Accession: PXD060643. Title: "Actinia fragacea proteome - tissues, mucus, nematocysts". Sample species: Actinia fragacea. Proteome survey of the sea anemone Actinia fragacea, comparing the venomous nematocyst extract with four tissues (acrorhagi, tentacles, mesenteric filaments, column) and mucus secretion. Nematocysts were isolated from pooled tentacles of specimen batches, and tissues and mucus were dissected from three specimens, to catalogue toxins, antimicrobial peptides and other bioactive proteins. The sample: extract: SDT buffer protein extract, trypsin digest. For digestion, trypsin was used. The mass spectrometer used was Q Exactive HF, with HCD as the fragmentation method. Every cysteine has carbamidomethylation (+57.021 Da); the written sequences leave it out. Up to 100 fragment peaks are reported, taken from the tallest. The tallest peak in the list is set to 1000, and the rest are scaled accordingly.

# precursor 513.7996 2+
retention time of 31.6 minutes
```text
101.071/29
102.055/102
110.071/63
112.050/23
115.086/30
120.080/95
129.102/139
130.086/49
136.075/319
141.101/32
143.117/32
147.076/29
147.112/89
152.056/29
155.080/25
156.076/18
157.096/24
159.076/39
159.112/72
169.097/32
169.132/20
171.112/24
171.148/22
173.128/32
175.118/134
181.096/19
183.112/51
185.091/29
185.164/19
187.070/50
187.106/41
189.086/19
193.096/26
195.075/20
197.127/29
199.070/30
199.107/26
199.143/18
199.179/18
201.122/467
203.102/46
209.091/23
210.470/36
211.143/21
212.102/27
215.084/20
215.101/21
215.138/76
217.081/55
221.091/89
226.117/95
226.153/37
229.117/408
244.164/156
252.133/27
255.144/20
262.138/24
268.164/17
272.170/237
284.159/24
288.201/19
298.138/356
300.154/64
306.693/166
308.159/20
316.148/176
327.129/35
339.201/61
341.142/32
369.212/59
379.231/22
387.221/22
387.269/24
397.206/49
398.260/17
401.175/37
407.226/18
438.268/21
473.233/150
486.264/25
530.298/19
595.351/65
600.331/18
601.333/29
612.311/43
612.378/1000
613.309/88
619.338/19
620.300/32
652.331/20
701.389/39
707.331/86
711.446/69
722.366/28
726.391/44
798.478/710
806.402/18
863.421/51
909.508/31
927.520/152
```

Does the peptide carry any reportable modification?
Negative.

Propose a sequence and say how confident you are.
VESVPQIVR (98%)

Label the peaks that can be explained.
175.118 y1
387.269 y3
612.378 y5
306.693 y5^2+
711.446 y6
798.478 y7
927.520 y8
229.117 b2
316.148 b3
595.351 y5-NH3
909.508 y8-H2O
298.138 b3-H2O
397.206 b4-H2O
201.122 a2
159.112 internal-SV-CO
169.097 internal-SV-H2O
169.132 internal-VP-CO
187.106 internal-SV
189.086 internal-ES-CO
197.127 internal-VP
199.070 internal-ES-H2O
217.081 internal-ES
226.117 internal-PQ
284.159 internal-SVP
339.201 internal-PQI
438.268 internal-VPQI
101.071 Q immonium
102.055 E immonium